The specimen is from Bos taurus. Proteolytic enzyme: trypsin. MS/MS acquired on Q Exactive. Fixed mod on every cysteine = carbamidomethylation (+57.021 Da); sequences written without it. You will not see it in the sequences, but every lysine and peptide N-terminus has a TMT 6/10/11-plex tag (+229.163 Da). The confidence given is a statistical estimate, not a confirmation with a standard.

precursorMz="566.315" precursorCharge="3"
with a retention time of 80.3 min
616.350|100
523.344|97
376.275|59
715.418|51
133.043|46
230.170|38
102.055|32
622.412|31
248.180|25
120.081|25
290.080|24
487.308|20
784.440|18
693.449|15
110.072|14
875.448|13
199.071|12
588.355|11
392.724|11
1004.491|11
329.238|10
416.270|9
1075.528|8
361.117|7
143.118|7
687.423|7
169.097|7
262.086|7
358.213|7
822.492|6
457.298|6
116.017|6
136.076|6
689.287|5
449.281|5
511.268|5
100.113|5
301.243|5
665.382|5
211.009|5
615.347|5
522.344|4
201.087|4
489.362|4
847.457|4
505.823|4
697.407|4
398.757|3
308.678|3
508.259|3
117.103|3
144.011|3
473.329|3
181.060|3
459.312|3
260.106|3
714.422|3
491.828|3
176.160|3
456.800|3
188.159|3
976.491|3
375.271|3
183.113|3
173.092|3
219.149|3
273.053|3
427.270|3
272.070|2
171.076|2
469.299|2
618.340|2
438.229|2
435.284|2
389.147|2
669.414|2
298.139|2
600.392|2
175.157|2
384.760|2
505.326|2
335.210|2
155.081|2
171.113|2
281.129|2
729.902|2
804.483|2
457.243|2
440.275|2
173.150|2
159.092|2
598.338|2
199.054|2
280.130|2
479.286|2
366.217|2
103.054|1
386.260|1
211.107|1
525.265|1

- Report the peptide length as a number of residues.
  Length: 11 residues.

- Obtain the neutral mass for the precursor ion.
  In daltons, 1695.923, from (m/z − 1.00728) × 3.

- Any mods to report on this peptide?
  No, none.

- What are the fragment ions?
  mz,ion
102.055,imm E
120.081,imm F
133.043,imm C(cam)
143.118,internal AV-CO
171.113,internal AV
173.092,internal AE-CO
201.087,internal AE
230.170,tag ion
260.106,internal VC
262.086,internal CE-CO
272.070,internal CE-H2O
290.080,internal CE
301.243,a1
329.238,b1
361.117,internal CEA
376.275,y1
389.147,internal EVC
416.270,b2
459.312,a3
469.299,b3-H2O
487.308,b3
523.344,y2
588.355,a4
598.338,b4-H2O
616.350,b4
622.412,y3
687.423,a5
693.449,y4
697.407,b5-H2O
715.418,b5
804.483,y5-H2O
822.492,y5
847.457,a6
875.448,b6
976.491,a7
1004.491,b7
1075.528,b8

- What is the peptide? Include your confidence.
  * VSAEVCEAVFK, 0.99

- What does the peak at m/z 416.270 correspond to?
  The annotation at m/z 416.270 is b2, which stands for the first 2 residues (VS), charge 1+.

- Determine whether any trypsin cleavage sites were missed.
  None were missed.

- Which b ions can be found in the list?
  b1, b2, b3, b4, b5, b6, b7 and b8.

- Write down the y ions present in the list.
  y1, y2, y3, y4 and y5.